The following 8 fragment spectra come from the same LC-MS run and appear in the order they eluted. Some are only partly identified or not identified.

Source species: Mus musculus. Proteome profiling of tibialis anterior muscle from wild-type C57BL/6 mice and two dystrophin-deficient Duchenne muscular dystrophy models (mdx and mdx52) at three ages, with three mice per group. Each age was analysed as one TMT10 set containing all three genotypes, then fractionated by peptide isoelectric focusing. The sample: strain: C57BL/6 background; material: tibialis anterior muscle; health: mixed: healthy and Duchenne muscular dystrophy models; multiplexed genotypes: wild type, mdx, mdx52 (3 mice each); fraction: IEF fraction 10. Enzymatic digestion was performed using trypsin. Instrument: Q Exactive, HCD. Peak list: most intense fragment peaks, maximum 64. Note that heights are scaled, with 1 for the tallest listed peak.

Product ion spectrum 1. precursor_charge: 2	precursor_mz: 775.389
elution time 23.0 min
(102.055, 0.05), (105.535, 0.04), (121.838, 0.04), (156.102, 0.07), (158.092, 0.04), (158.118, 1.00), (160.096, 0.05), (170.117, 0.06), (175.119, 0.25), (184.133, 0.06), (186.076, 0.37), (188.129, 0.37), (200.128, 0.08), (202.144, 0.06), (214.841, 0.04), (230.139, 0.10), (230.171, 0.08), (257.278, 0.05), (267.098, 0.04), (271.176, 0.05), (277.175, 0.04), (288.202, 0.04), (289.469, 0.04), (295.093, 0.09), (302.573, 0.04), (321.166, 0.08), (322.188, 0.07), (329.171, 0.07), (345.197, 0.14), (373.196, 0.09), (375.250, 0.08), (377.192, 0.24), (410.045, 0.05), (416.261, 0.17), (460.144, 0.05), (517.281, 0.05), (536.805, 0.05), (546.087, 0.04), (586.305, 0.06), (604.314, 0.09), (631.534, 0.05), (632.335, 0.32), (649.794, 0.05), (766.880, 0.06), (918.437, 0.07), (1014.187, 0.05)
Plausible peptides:
  (tmt)-DTASAQDSEGALR | 0.90
Elemental formula: C59[13C]4H105N18[15N]O26
Cleavages seen: 7 of 12
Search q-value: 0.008
Species: Mus musculus
Order taken from the database: T2-A3, A5-D7, S8-E9, G10-A11
Assigned peaks: imm E at 102.055; y1-NH3+ at 158.092; y1+ at 175.119; cleaved tag at 230.171; y2-NH3+ at 271.176; y2+ at 288.202; b1+ at 345.197; y4+ at 416.261; b3+ at 517.281; b4-H2O+ at 586.305; b4+ at 604.314; y6+ at 632.335; b7+ at 918.437

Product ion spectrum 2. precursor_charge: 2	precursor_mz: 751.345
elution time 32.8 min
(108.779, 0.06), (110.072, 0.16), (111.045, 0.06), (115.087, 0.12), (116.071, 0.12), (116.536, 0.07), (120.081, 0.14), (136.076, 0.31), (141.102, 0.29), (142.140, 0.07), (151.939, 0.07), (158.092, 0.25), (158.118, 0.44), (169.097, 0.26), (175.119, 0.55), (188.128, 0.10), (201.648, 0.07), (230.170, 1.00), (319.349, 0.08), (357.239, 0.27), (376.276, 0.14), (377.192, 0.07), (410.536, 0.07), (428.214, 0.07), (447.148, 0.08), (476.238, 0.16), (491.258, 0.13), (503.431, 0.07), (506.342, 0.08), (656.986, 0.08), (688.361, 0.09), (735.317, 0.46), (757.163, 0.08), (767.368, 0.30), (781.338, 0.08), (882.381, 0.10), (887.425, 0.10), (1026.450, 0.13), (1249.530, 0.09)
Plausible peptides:
  (tmt)-MDGSDFESTGAR | 0.90
Elemental formula: C58[13C]4H97N16[15N]O24S
Cleavages seen: 5 of 11
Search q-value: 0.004
Species: Mus musculus
Order taken from the database: M1-D2, G3-D5, S8-A11
Assigned peaks: imm F at 120.081; y1-NH3+ at 158.092; y1+ at 175.119; cleaved tag at 230.170; b2+ at 476.238; y5+ at 491.258; b5+ at 735.317; y7+ at 767.368; b6+ at 882.381; y10+ at 1026.450

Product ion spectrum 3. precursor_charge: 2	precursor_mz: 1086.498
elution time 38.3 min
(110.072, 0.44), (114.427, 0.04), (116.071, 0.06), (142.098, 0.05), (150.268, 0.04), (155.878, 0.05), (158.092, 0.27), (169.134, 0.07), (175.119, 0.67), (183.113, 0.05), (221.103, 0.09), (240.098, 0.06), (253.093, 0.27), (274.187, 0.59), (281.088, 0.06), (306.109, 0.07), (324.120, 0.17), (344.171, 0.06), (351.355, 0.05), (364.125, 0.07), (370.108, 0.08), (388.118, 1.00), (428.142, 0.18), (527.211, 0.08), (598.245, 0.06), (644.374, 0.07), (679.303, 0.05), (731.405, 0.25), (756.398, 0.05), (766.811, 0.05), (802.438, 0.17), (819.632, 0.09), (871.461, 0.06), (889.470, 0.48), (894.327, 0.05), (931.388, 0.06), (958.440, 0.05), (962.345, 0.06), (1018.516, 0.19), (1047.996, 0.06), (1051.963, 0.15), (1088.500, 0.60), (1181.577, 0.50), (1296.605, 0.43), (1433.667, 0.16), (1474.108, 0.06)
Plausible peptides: unidentified

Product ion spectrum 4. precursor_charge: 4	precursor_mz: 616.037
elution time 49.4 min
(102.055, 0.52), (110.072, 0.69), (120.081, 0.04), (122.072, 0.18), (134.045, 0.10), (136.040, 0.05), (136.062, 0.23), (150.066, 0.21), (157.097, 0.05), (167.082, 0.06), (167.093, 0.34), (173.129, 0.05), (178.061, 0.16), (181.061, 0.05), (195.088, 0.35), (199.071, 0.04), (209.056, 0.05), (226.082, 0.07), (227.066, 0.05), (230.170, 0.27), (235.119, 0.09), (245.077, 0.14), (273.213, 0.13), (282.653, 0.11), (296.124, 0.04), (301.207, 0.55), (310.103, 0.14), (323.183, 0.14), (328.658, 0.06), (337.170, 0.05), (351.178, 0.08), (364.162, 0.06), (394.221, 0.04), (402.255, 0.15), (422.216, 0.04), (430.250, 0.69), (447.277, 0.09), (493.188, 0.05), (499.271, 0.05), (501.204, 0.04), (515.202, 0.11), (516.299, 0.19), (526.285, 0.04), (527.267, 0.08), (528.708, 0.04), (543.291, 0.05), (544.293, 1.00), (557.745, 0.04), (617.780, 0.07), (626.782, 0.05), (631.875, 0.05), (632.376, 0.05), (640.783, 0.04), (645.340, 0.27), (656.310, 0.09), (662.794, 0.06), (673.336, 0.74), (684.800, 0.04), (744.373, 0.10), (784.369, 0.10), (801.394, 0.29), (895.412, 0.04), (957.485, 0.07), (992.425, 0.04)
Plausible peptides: no peptide assigned

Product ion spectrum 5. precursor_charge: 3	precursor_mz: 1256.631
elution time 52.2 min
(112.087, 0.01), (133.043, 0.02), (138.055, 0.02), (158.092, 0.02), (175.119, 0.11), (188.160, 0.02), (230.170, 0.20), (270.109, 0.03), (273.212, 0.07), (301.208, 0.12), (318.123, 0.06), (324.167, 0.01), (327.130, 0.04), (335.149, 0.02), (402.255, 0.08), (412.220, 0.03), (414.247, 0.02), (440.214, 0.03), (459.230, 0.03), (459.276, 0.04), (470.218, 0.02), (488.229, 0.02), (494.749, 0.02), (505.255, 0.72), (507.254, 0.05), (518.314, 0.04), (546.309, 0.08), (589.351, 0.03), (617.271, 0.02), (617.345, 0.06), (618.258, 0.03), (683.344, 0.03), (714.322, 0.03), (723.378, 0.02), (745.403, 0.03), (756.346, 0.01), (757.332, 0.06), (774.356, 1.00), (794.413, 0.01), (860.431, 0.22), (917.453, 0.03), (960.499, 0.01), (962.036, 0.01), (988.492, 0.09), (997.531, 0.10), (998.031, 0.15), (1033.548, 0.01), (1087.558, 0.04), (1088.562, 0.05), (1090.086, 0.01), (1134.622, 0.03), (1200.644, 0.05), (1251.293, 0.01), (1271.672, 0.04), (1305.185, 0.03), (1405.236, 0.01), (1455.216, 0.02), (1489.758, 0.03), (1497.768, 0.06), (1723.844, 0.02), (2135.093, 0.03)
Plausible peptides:
  (tmt)-ATGSAQDGAVIAPSRPLGDALTLSEAEADPGDGLC(cam)R | 0.90
Elemental formula: C154[13C]4H260N45[15N]O58S
Cleavages seen: 17 of 35
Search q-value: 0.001
Species: Mus musculus
Order taken from the database: P13-D19, A20-D29, P30-D32, G33-L34
Assigned peaks: imm R-NH3 at 112.087; imm C(cam) at 133.043; y1-NH3+ at 158.092; y1+ at 175.119; cleaved tag at 230.170; int(DPG) at 270.109; a1+ at 273.212; b1+ at 301.208; y2-NH3+ at 318.123; int(PGDG) at 327.130; y2+ at 335.149; b2+ at 402.255; int(PGDGL) at 440.214; b3+ at 459.276; y4-NH3+ at 488.229; y4+ at 505.255; a4+ at 518.314; b4+ at 546.309; a5+ at 589.351; b5+ at 617.345; b6+ at 745.403; y7-H2O+ at 756.346; y7-NH3+ at 757.332; y7+ at 774.356; b7+ at 860.431; b8+ at 917.453; a9+ at 960.499; b9+ at 988.492; b19++ at 997.531; b19++ iso1 at 998.031; b10+ at 1087.558; b10+ iso1 at 1088.562; b11+ at 1200.644; b12+ at 1271.672; b29++ at 1497.768

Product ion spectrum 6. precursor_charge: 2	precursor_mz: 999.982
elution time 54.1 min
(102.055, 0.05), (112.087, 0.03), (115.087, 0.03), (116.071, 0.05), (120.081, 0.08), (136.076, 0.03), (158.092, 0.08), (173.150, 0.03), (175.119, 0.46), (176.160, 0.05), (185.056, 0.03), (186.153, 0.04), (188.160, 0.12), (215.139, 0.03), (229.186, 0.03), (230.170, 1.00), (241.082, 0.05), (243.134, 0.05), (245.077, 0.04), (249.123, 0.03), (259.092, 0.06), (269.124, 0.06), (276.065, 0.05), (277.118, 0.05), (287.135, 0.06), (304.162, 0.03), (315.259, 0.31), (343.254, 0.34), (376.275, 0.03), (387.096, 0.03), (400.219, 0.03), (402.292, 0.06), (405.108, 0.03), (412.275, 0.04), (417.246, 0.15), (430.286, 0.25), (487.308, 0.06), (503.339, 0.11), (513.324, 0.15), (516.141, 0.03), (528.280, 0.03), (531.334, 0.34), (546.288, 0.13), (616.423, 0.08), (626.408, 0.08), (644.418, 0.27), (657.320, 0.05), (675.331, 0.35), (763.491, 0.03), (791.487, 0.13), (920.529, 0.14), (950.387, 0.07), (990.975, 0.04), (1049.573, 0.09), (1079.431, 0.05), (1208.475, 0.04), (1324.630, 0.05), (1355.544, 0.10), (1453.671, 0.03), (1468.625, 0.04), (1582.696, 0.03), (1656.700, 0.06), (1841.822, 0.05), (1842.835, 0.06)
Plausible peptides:
  (tmt)-LSTIFEEC(cam)DEELER | 0.99
Elemental formula: C82[13C]4H136N19[15N]O32S
Cleavages seen: 12 of 13
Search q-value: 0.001
Order taken from the database: C8-D9
Assigned peaks: imm E at 102.055; imm R-NH3 at 112.087; imm F at 120.081; y1-NH3+ at 158.092; y1+ at 175.119; int(TI) at 215.139; cleaved tag at 230.170; int(EE-H2O) at 241.082; int(EL) at 243.134; int(DE) at 245.077; int(FE-CO) at 249.123; int(EE) at 259.092; int(C(cam)D) at 276.065; int(FE) at 277.118; y2-NH3+ at 287.135; y2+ at 304.162; a1+ at 315.259; b1+ at 343.254; int(EC(cam)D-H2O) at 387.096; y3-NH3+ at 400.219; a2+ at 402.292; int(EC(cam)D) at 405.108; b2-H2O+ at 412.275; y3+ at 417.246; b2+ at 430.286; a3+ at 503.339; b3-H2O+ at 513.324; y4-H2O+ at 528.280; b3+ at 531.334; y4+ at 546.288; a4+ at 616.423; b4-H2O+ at 626.408; b4+ at 644.418; y5-H2O+ at 657.320; y5+ at 675.331; a5+ at 763.491; b5+ at 791.487; b6+ at 920.529; y7+ at 950.387; prec-H2O++ at 990.975; b7+ at 1049.573; y8+ at 1079.431; y9+ at 1208.475; b9+ at 1324.630; y10+ at 1355.544; b10+ at 1453.671; y11+ at 1468.625; y13+ at 1656.700

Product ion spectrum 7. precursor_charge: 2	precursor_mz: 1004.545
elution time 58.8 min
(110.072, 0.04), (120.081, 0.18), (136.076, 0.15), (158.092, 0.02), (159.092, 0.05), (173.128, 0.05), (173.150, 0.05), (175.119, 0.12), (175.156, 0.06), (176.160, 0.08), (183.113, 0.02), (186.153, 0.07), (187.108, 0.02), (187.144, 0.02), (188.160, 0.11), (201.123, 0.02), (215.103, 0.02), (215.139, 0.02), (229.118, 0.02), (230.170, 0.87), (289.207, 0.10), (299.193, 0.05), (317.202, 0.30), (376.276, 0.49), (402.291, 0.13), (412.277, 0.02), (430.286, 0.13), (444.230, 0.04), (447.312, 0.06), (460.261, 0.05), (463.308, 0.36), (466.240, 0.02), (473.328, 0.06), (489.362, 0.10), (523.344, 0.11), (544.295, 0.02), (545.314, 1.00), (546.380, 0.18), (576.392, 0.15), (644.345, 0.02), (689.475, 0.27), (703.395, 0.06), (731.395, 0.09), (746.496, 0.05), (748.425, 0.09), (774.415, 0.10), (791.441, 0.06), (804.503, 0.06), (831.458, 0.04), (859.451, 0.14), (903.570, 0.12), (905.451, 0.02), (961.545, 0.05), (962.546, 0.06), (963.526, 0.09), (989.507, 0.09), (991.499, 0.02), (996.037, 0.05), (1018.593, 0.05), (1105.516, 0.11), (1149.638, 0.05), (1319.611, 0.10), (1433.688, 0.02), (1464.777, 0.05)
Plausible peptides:
  (tmt)-SLDWQMDVDLLSK(tmt) | 0.99
Elemental formula: C84[13C]8H148N18[15N]2O27S
Cleavages seen: 12 of 12
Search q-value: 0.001
Species: Mus musculus
Order taken from the database: none
Assigned peaks: imm W at 159.092; int(LS-CO) at 173.128; int(LS-H2O) at 183.113; int(DV-CO) at 187.108; int(LS) at 201.123; int(DV) at 215.103; int(LD) at 229.118; cleaved tag at 230.170; a1+ at 289.207; b1+ at 317.202; y1+ at 376.276; a2+ at 402.291; b2-H2O+ at 412.277; b2+ at 430.286; y2+ at 463.308; b3+ at 545.314; y3+ at 576.392; y4+ at 689.475; a4+ at 703.395; b4+ at 731.395; y5+ at 804.503; a5+ at 831.458; b5+ at 859.451; y6+ at 903.570; prec-NH3++ at 996.037; y7+ at 1018.593; b7+ at 1105.516; y8+ at 1149.638; b9+ at 1319.611

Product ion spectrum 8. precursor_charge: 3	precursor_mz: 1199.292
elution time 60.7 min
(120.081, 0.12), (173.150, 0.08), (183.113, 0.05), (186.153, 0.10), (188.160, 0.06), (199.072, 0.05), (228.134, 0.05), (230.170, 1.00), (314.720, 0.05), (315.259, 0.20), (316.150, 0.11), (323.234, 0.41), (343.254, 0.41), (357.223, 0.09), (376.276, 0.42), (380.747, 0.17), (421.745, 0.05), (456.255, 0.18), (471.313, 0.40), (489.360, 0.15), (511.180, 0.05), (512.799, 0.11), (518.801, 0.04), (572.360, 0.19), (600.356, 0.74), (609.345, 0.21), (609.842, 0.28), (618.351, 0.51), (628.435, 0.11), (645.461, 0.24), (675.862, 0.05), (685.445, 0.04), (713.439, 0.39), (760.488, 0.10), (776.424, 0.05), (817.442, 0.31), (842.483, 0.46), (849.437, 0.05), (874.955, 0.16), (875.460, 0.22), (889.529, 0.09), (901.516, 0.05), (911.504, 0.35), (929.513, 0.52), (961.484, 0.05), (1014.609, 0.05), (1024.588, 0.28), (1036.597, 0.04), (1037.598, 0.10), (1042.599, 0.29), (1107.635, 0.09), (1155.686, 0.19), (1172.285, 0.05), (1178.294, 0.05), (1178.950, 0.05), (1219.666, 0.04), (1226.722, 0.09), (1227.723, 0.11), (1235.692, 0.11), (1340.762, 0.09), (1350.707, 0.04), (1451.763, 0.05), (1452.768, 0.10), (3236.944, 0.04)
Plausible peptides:
  (tmt)-LQELESLIANLGTGDDM(ox)VTDQAFEDRLK(tmt) | 0.99
Elemental formula: C149[13C]8H257N37[15N]2O54S
Cleavages seen: 21 of 27
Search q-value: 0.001
Species: Mus musculus
Order taken from the database: L11-D16, M17-V18
Assigned peaks: imm F at 120.081; int(NL) at 228.134; cleaved tag at 230.170; y3-NH3++ at 314.720; a1+ at 315.259; int(VTD) at 316.150; y3++ at 323.234; b1+ at 343.254; y1+ at 376.276; y4++ at 380.747; b2+ at 471.313; y2+ at 489.360; y6++ at 518.801; a3+ at 572.360; b3+ at 600.356; y8-H2O++ at 609.345; y8-NH3++ at 609.842; y8++ at 618.351; y3-NH3+ at 628.435; y3+ at 645.461; y9++ at 675.862; a4+ at 685.445; b4+ at 713.439; y4+ at 760.488; y12-CH4SO++ at 817.442; b5+ at 842.483; y12++ at 849.437; y5+ at 889.529; a6+ at 901.516; b6-H2O+ at 911.504; b6+ at 929.513; a7+ at 1014.609; b7-H2O+ at 1024.588; y6+ at 1036.597; b7+ at 1042.599; y7+ at 1107.635; b8+ at 1155.686; b9+ at 1226.722; b9+ iso1 at 1227.723; y8+ at 1235.692; b10+ at 1340.762; y10+ at 1451.763